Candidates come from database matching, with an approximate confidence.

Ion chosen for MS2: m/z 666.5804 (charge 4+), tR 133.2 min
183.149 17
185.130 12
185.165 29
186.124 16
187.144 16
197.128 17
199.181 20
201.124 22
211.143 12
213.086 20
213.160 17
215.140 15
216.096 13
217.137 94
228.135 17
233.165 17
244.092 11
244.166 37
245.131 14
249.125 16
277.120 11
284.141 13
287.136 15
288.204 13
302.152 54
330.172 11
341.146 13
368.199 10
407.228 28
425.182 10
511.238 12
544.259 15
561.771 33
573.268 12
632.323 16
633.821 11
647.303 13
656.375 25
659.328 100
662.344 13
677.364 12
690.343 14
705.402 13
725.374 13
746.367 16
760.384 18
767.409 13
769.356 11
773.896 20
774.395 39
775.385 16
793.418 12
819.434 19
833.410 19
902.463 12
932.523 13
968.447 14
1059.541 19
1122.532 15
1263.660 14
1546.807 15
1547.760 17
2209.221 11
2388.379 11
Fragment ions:
217.137,a2
245.131,b2
284.141,b3-H2O
288.204,y2
302.152,b3
330.172,y5++
425.182,int ETGH
632.323,y10++
633.821,y21++++
659.328,y5
725.374,y11++
773.896,y12++
833.410,y13-H2O++
902.463,y7
1122.532,b19-H2O++
1263.660,y10
1546.807,y12
Peptide matches:
1) MLGMLFETGHPWITFKDPC[Carbamidomethyl]NIR | strong
Modifications: carbamidomethylation on C19
Formula: C121H183N31O31S3
Calculated mass: 2662.2858 Da
Precursor error: +2.5 ppm
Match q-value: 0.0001
From protein: Ribonucleoside-diphosphate reductase (nrdA, Q1LIR6)
Residues: 554-575
Species: Cupriavidus metallidurans

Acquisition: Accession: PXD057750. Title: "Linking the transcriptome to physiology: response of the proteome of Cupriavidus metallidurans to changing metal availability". Material from Cupriavidus metallidurans CH34 was analysed. Conditions of this sample: medium: Tris-buffered mineral salt medium with sodium gluconate. The proteins were cleaved with trypsin. MS instrument: Orbitrap Exploris 480 | fragmentation: HCD.